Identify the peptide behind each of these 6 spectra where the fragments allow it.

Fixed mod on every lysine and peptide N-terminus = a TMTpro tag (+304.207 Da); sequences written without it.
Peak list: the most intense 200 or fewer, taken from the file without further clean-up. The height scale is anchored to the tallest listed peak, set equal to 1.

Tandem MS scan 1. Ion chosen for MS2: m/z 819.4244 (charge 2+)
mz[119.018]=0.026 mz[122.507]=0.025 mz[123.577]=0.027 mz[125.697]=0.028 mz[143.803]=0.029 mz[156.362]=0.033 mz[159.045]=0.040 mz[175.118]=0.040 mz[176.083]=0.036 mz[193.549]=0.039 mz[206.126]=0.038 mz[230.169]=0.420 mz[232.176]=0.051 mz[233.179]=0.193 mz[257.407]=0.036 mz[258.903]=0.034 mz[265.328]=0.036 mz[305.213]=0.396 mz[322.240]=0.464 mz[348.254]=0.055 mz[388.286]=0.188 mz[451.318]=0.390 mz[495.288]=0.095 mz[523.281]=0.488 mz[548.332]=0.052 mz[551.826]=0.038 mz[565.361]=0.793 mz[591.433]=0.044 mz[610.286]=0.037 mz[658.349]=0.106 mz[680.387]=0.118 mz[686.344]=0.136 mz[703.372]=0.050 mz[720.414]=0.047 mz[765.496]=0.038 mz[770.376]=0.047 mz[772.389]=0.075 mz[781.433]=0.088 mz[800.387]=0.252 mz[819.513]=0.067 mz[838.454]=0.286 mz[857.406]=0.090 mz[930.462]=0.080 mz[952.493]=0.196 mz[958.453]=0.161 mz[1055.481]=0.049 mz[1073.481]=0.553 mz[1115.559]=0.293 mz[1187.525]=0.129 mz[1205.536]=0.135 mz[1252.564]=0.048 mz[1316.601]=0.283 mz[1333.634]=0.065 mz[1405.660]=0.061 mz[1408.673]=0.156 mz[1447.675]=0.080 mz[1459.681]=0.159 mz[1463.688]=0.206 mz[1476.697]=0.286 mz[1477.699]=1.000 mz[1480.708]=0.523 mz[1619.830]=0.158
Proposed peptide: W[Dioxidation]YNGTDNK
Reliability: very likely, 90%
Fragment matches: {"451.318": "y1 +K", "565.361": "y2 +N", "680.387": "y3 +D", "781.433": "y4 +T", "838.454": "y5 +G", "952.493": "y6 +N", "1115.559": "y7 +Y", "523.281": "b1 +W[Dioxidation]", "686.344": "b2 +Y", "800.387": "b3 +N", "857.406": "b4 +G", "958.453": "b5 +T", "1073.481": "b6 +D", "1187.525": "b7 +N", "548.332": "y2-NH3", "495.288": "a1", "658.349": "a2", "772.389": "a3", "930.462": "a5", "305.213": "tag ion"}

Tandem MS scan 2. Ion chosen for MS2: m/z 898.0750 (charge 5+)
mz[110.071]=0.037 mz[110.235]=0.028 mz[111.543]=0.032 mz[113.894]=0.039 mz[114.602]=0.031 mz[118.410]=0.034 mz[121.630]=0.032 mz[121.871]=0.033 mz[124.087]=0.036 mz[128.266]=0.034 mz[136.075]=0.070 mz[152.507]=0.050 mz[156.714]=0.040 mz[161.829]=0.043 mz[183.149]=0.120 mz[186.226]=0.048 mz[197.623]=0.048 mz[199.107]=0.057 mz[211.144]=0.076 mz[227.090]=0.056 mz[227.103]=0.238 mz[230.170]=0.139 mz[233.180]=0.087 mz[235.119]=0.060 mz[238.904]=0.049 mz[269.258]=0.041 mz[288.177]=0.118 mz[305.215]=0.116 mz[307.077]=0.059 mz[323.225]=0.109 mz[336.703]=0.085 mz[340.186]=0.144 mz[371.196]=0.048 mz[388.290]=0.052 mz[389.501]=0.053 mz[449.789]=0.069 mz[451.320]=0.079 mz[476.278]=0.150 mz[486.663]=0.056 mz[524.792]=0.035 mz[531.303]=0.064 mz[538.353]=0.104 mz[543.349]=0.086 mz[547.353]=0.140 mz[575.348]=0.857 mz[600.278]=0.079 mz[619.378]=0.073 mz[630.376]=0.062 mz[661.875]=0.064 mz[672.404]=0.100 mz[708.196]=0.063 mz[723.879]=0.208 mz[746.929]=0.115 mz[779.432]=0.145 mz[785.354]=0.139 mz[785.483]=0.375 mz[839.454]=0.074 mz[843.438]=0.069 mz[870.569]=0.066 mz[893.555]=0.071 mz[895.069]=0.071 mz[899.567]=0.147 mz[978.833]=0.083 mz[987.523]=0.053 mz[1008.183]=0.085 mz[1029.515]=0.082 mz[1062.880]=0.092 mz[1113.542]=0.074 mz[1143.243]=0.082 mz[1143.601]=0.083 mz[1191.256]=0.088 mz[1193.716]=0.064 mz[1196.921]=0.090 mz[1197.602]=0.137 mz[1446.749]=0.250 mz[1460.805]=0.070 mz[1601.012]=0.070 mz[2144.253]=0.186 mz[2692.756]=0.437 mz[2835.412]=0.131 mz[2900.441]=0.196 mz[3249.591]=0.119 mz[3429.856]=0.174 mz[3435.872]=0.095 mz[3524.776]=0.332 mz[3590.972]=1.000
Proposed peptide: NGVPLLPELYSVPPDRVDEEYQNPHTVDRVPM[Oxidation]GK selected as M+1
Reliability: toss-up, 45%
Other possibilities: NGVPLLPELYSVPPDRVDEEYQNPHTVDRVP[Oxidation]MGK selected as M+1, long shot, 5%; another sequence or form, toss-up, 50%
Fragment matches (first sequence): {"451.320": "y1 +K", "661.875": "y9 2+", "476.278": "b2 +NG", "575.348": "b3 +V", "672.404": "b4 +P", "785.483": "b5 +L", "547.353": "a3", "110.071": "Imm-H", "136.075": "Imm-Y", "305.215": "tag ion"}

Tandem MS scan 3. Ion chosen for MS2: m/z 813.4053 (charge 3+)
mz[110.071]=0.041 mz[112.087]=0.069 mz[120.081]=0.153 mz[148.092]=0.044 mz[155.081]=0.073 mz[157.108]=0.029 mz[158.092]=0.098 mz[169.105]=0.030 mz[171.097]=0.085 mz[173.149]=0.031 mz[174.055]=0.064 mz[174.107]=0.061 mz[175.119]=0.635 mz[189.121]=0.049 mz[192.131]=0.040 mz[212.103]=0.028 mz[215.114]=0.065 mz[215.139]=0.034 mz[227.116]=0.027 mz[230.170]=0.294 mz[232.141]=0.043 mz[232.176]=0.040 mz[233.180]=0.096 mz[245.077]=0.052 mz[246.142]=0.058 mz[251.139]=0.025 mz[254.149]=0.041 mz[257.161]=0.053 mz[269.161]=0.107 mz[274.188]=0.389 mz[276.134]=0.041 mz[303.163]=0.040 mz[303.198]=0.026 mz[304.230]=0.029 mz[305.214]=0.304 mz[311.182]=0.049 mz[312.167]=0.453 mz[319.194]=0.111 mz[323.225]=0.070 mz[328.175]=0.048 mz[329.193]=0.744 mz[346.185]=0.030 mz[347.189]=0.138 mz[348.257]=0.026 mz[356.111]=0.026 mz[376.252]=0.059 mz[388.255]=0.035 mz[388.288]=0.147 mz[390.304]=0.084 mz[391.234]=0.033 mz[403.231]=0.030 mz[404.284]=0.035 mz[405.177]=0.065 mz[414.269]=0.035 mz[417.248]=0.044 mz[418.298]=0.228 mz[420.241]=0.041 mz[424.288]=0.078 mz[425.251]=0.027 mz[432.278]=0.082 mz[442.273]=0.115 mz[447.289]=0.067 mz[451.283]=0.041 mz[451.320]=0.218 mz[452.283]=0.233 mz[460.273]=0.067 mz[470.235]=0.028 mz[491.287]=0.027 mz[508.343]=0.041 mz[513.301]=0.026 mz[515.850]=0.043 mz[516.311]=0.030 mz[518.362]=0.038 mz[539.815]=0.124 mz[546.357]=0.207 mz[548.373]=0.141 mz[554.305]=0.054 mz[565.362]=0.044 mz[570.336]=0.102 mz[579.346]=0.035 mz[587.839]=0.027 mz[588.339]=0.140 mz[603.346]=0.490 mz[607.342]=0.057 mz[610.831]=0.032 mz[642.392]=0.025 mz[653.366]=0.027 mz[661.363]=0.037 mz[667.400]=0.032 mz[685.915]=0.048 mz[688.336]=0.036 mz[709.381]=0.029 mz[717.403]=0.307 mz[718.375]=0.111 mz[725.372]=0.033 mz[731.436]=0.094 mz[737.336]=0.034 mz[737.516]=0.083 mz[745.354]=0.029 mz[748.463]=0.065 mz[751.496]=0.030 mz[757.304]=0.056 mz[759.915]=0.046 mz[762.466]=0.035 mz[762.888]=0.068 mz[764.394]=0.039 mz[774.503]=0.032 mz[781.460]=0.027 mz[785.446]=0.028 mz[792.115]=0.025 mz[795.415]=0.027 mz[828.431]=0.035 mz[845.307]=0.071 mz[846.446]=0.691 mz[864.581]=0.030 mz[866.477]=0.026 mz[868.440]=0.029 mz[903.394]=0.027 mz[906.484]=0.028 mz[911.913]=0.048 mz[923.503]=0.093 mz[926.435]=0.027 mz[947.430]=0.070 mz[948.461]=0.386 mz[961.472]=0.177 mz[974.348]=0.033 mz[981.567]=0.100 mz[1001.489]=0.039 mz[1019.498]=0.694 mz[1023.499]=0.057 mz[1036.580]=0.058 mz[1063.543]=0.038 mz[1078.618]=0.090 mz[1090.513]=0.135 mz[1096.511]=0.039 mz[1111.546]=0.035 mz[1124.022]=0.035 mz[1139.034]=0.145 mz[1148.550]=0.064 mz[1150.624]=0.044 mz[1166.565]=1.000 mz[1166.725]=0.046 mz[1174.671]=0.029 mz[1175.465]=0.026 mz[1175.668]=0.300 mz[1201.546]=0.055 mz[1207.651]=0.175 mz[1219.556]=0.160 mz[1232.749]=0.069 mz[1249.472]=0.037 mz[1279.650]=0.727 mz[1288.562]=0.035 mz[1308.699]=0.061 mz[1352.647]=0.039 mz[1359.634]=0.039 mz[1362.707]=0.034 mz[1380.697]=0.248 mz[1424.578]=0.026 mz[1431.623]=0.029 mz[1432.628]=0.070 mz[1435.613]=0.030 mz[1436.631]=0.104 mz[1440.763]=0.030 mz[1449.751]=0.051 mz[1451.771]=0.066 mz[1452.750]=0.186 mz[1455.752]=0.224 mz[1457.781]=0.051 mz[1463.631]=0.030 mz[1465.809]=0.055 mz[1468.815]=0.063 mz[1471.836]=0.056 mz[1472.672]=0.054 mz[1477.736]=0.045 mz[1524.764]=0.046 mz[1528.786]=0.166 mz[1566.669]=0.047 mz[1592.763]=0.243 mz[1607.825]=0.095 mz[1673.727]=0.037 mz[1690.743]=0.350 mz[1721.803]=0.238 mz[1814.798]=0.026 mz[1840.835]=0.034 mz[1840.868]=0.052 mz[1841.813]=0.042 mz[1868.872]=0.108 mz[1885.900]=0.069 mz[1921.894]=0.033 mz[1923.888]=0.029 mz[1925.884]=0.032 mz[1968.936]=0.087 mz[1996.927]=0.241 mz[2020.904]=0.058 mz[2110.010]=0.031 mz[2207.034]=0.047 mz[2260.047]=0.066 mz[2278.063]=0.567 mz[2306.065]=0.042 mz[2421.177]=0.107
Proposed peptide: LQANW[Dioxidation]NREEDEFQIPGR
Reliability: very likely, 90%
Fragment matches: {"175.119": "y1 +R", "232.141": "y2 +G", "329.193": "y3 +P", "442.273": "y4 +I", "570.336": "y5 +Q", "717.403": "y6 +F", "846.446": "y7 +E", "961.472": "y8 +D", "1090.513": "y9 +E", "1219.556": "y10 +E", "688.336": "y11 2+ +R", "745.354": "y12 2+ +N", "2020.904": "y16", "418.298": "b1 +L", "546.357": "b2 +Q", "731.436": "b4 +AN", "1063.543": "b6 +W[Dioxidation]N", "1477.736": "b9 +REE", "1592.763": "b10 +D", "1721.803": "b11 +E", "1868.872": "b12 +F", "1996.927": "b13 +Q", "2110.010": "b14 +I", "157.108": "y1-H2O", "158.092": "y1-NH3", "215.114": "y2-NH3", "311.182": "y3-H2O", "312.167": "y3-NH3", "425.251": "y4-NH3", "828.431": "y7-H2O", "1201.546": "y10-H2O", "1472.672": "y12-NH3", "1690.743": "y13-NH3", "926.435": "b12-NH3 2+", "390.304": "a1", "518.362": "a2", "1840.868": "a12", "1968.936": "a13", "405.177": "EFQ internal", "112.087": "Imm-R-NH3", "120.081": "Imm-F", "305.214": "tag ion"}

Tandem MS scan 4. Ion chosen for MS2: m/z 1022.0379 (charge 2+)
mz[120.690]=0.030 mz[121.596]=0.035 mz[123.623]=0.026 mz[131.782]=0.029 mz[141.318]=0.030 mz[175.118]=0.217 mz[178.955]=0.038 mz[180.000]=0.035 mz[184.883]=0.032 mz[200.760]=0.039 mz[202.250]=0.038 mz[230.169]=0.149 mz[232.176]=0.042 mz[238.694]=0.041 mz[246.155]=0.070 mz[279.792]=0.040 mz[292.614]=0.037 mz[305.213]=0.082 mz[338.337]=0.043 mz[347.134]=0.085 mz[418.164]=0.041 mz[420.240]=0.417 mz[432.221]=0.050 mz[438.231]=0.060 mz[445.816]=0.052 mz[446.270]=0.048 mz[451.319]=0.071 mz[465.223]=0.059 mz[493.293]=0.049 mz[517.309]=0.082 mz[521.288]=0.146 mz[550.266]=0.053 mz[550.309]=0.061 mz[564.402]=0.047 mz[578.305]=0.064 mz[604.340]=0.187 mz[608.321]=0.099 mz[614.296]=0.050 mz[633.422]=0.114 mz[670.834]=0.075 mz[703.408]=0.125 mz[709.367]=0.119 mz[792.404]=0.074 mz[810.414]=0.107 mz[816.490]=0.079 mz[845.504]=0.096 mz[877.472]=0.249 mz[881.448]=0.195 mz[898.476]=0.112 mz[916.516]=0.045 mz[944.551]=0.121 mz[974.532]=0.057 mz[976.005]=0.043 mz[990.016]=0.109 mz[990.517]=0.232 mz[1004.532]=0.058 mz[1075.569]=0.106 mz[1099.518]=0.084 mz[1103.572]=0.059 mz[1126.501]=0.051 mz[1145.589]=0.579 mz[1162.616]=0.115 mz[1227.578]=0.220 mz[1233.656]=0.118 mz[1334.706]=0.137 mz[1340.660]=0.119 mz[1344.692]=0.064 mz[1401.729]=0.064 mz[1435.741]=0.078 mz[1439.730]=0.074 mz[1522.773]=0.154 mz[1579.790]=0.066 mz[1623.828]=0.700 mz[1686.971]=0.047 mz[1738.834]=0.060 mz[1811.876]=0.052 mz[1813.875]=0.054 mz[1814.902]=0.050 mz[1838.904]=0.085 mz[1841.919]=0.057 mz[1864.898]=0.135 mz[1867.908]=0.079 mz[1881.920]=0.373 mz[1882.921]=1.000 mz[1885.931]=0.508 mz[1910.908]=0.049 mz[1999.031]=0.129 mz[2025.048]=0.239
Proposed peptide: DTSTTAW[Dioxidation]QIVSATVAR
Reliability: very likely, 90%
Fragment matches: {"175.118": "y1 +R", "246.155": "y2 +A", "446.270": "y4 +TV", "517.309": "y5 +A", "604.340": "y6 +S", "703.408": "y7 +V", "816.490": "y8 +I", "944.551": "y9 +Q", "1162.616": "y10 +W[Dioxidation]", "1233.656": "y11 +A", "1334.706": "y12 +T", "1435.741": "y13 +T", "1522.773": "y14 +S", "1623.828": "y15 +T", "420.240": "b1 +D", "521.288": "b2 +T", "608.321": "b3 +S", "709.367": "b4 +T", "810.414": "b5 +T", "881.448": "b6 +A", "1099.518": "b7 +W[Dioxidation]", "1227.578": "b8 +Q", "1340.660": "b9 +I", "1439.730": "b10 +V", "1145.589": "y10-NH3", "792.404": "b5-H2O", "1579.790": "b12-H2O", "493.293": "a2", "347.134": "W[Dioxidation]Q internal", "305.213": "tag ion"}

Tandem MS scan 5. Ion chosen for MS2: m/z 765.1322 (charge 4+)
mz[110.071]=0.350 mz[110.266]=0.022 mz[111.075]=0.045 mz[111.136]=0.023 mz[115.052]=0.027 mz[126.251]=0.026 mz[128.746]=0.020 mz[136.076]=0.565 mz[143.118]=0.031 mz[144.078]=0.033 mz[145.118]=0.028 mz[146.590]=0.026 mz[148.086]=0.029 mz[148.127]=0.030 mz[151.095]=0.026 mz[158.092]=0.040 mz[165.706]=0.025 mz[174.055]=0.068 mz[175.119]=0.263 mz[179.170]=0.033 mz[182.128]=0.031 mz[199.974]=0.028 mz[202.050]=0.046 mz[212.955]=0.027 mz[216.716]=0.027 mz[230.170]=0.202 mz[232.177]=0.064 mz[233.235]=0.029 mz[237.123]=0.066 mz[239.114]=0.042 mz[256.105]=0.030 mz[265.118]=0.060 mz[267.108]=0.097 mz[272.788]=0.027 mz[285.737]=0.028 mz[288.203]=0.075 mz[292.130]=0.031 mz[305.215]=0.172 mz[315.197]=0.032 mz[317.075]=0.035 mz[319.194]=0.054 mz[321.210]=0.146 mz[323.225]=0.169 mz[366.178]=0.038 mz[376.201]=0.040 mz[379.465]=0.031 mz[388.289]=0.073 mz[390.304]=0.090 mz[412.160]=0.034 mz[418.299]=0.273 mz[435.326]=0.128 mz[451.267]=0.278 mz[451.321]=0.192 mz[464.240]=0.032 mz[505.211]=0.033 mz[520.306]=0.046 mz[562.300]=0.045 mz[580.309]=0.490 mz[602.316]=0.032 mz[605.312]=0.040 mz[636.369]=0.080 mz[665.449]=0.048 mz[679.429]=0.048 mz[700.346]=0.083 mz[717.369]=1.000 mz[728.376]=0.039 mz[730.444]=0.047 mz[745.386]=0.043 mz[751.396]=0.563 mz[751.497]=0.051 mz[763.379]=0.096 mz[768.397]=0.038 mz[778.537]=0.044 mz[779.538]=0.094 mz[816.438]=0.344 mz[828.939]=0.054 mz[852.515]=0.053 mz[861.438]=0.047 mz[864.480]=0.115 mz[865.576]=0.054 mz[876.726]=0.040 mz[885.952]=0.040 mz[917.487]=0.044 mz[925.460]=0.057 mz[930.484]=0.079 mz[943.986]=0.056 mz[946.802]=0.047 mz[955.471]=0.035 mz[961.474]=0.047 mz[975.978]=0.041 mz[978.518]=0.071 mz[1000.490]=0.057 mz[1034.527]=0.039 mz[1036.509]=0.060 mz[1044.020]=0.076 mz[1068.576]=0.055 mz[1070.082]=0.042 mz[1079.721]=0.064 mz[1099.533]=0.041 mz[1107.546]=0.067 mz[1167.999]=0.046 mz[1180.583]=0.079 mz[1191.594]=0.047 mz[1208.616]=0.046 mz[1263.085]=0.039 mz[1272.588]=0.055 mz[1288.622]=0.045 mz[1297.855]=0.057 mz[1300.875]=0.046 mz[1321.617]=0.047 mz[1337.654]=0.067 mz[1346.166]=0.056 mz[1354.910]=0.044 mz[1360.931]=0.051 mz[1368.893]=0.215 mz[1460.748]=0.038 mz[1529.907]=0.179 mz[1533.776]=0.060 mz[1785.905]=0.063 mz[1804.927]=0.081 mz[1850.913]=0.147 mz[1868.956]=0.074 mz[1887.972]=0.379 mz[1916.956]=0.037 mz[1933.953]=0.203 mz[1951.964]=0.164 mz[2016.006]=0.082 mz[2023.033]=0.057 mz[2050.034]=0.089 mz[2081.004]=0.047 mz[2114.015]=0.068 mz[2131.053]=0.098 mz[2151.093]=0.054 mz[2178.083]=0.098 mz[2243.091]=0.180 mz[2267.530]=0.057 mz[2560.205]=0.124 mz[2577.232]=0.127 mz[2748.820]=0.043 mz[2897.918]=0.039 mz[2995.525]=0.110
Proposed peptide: IW[Dioxidation]DLNM[Oxidation]ENRPVETYQVHEYLR
Reliability: very likely, 85%
Other possibilities: another sequence or form, long shot, 15%
Fragment matches: {"175.119": "y1 +R", "288.203": "y2 +L", "451.267": "y3 +Y", "580.309": "y4 +E", "717.369": "y5 +H", "816.438": "y6 +V", "1208.616": "y9 +TYQ", "1337.654": "y10 +E", "1533.776": "y12 +PV", "418.299": "b1 +I", "636.369": "b2 +W[Dioxidation]", "751.396": "b3 +D", "864.480": "b4 +L", "978.518": "b5 +N", "925.460": "b12 2+", "975.978": "b13 2+ +T", "2114.015": "b14 +Y", "158.092": "y1-NH3", "562.300": "y4-H2O", "700.346": "y5-NH3", "464.240": "y7-NH3 2+", "1191.594": "y9-NH3", "1785.905": "y14-H2O", "2016.006": "y16-CH4SO", "1460.748": "b9-CH4SO", "2050.034": "b14-CH4SO", "2178.083": "b15-CH4SO", "390.304": "a1", "237.123": "TY-CO internal", "239.114": "HE-CO internal", "265.118": "TY internal", "267.108": "HE internal", "292.130": "YQ internal", "366.178": "VHE internal", "110.071": "Imm-H", "136.076": "Imm-Y", "305.215": "tag ion", "111.075": "Imm-H isotope"}

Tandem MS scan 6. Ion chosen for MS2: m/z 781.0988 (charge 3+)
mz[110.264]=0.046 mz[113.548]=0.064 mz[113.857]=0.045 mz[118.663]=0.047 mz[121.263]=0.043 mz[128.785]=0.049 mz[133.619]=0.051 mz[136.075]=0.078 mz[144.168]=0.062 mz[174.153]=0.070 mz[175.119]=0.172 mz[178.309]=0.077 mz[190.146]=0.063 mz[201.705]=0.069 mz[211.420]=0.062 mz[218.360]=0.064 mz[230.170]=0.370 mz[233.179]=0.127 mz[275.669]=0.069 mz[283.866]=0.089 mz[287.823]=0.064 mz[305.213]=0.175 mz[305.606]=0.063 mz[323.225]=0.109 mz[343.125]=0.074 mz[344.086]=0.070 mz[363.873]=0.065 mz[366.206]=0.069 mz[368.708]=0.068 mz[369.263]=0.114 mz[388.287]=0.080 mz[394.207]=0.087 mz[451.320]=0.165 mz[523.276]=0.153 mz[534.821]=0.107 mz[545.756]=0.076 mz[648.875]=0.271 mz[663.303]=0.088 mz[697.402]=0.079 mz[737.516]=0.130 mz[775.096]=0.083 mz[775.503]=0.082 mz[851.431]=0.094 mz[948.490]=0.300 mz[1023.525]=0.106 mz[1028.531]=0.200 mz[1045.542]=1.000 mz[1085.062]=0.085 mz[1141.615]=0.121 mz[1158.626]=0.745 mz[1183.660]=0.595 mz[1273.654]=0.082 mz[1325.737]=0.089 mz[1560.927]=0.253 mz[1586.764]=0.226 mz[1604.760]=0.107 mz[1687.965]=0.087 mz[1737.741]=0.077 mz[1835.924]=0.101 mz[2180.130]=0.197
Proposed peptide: KW[Oxidation]EDLPPQAQSYVR
Reliability: likely, 75%
Other possibilities: another sequence or form, long shot, 25%
Fragment matches: {"175.119": "y1 +R", "851.431": "y7", "948.490": "y8 +P", "1045.542": "y9 +P", "523.276": "y9 2+", "1158.626": "y10 +L", "1273.654": "y11 +D", "1604.760": "y13 +W[Oxidation]E", "737.516": "b1 +K", "369.263": "b1 2+", "534.821": "b3 2+ +W[Oxidation]E", "1183.660": "b4 +D", "648.875": "b5 2+ +L", "697.402": "b6 2+ +P", "1586.764": "y13-H2O", "775.096": "precursor-H2O 3+", "394.207": "PPQA internal", "136.075": "Imm-Y", "305.213": "tag ion"}

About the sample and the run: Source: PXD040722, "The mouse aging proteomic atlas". The sample analysed here came from Mus musculus. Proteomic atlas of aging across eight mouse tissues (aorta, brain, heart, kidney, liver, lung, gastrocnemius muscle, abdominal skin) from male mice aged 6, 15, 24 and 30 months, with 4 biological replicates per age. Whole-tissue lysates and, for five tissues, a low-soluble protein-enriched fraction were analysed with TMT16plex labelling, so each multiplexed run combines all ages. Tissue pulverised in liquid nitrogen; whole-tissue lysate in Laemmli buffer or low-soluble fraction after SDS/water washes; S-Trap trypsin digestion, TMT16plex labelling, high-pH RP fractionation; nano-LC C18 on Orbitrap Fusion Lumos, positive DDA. The proteins had been digested by trypsin. Acquired on Orbitrap Fusion Lumos.